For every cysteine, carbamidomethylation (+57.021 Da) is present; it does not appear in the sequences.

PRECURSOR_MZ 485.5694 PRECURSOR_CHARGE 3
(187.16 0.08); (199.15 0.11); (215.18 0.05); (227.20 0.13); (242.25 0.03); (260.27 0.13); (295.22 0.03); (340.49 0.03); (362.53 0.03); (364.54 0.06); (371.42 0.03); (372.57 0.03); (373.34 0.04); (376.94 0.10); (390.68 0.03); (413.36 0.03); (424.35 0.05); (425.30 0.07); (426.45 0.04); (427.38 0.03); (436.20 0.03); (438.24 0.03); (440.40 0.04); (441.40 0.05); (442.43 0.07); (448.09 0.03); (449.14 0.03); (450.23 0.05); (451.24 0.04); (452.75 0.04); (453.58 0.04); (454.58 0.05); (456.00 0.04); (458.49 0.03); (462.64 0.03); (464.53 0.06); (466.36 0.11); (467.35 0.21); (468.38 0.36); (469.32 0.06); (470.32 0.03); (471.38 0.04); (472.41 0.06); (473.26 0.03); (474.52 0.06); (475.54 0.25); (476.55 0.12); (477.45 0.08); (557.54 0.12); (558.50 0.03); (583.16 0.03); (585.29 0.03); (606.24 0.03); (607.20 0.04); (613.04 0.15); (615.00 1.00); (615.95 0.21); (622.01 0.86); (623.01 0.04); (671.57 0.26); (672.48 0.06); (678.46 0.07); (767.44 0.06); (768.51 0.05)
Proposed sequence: [Gln->pyro-Glu]-QDM[Oxidation]TPGGGPGARRR 30%; else something else 70%
Observed mass: 1453.686 Da
Fragment ions: [(615.00, "y12++"), (227.20, "b2"), (199.15, "a2")]

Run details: This one is from Homo sapiens. Experimental condition: material: carotid atherosclerotic plaque tissue; clinical group: carotid atherosclerosis; method: SDS-PAGE in-gel tryptic digest, label-free LC-MS/MS; fraction: gel band 2. Protease for the digest: trypsin. MS/MS fragmentation: CID. Fragment m/z values are accurate only to about 0.5.